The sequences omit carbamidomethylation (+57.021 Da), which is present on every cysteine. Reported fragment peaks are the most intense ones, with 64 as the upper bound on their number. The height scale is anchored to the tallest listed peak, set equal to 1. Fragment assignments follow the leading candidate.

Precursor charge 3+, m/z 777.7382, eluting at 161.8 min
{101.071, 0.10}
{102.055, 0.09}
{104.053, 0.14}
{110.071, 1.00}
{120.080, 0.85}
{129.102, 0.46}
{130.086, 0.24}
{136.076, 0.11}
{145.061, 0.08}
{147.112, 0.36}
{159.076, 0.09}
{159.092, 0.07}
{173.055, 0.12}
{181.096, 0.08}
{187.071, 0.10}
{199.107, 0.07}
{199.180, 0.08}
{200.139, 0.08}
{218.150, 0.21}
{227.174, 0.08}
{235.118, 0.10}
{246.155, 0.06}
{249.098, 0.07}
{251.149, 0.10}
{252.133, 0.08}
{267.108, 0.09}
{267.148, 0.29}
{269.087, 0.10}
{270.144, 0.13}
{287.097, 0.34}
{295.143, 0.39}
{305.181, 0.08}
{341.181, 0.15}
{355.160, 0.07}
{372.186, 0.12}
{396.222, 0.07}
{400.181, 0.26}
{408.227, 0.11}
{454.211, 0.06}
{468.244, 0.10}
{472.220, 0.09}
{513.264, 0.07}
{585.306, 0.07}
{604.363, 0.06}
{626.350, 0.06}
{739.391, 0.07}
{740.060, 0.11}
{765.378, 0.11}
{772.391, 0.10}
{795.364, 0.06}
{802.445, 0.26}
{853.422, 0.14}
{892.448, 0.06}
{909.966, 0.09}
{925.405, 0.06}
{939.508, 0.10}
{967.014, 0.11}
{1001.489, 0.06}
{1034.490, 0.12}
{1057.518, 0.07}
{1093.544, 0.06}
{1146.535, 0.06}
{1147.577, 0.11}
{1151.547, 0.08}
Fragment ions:
y(1) +K 147.112
y(2) +A 218.150
y(8) 802.445
y(9) +H 939.508
y(15)^2 853.422
y(16)^2 +L 909.966
y(20)^3 739.391
b(2) +DG 173.055
b(3) +N 287.097
b(4) +I 400.181
b(5) +L 513.264
b(6) +L 626.350
b(8) +HE 892.448
b(10) +MQ 1151.547
b(13)^2 +IQH 765.378
b(19)^2 1057.518
y(1)-H2O 129.102
y(1)-NH3 130.086
y(2)-H2O 200.139
b(3)-H2O 269.087
a(2) 145.061
a(4) 372.186
int(PT-H2O) 181.096
int(PT) 199.107
int(IL-CO) 199.180
int(IL) 227.174
int(HP) 235.118
int(HE-H2O) 249.098
int(LH) 251.149
int(PTA-H2O) 252.133
int(HE) 267.108
int(PTA) 270.144
int(PTAA) 341.181
int(PTAAM) 472.220
int(PTAAMI) 585.306
imm. Q 101.071
imm. E 102.055
imm. M 104.053
imm. H 110.071
ID: DGNILLHEMQIQHPTAAMIAK - 99%
Modified residues: none; Molecular formula: C101H167N29O30S2; Calculated monoisotopic mass: 2330.1875 Da; Error: +2.3 ppm; Matched intensity: 64%; Backbone bonds with an ion: 12 of 20; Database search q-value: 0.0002; Observed mass: 2330.193 Da; Stretches of unproven order: H7-E8, M9-Q10, I11-Q12, P14-I19

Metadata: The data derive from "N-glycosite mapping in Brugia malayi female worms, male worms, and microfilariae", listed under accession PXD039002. The sample material stems from Brugia malayi. Conditions of this sample: material: whole worms; time: adult male; treatment: PNGase F deglycosylation in 18O water; extract: total tryptic peptides (no enrichment). The protease used was trypsin. The measurements were made on Q Exactive.